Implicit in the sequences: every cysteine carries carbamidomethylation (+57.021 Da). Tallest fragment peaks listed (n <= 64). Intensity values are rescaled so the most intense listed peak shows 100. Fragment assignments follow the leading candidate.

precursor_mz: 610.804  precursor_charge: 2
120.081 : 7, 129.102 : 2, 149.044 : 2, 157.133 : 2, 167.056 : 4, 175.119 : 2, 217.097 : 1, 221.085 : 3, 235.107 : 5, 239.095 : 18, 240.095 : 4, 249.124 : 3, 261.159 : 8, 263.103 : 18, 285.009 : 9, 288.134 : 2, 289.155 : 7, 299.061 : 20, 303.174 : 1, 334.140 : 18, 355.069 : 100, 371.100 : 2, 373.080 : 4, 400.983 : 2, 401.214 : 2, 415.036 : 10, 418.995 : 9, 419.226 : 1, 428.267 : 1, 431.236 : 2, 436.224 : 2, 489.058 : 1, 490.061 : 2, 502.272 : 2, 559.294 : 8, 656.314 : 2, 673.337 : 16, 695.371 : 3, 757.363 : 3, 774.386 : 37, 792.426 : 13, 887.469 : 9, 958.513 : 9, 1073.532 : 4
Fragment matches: 120.081 -> Imm-F; 175.119 -> y1; 235.107 -> a2; 263.103 -> b2; 303.174 -> y2; 334.140 -> b3; 431.236 -> y3; 502.272 -> y4; 559.294 -> y5; 656.314 -> y6-NH3; 673.337 -> y6; 757.363 -> y7-NH3; 774.386 -> y7; 887.469 -> y8; 958.513 -> y9; 1073.532 -> y10
Sequence: FDALTNGAQQR
Match probability: 99%
Molecular formula: C51H81N17O18
Theoretical neutral mass: 1219.5945 Da
Share of listed intensity explained: 38%
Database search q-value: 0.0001
Order taken from the database: none

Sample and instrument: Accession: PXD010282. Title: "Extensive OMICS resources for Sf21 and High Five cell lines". The study covers Spodoptera frugiperda and Trichoplusia ni. The sample: strain: High Five; material: cells; extract: tryptic peptides, high pH reversed-phase prefractionated; method: MaxQuant Andromeda peak list, HCD FTMS. enzyme=trypsin. Processing: isotope clusters collapsed and converted to charge 1; other peaks left as measured.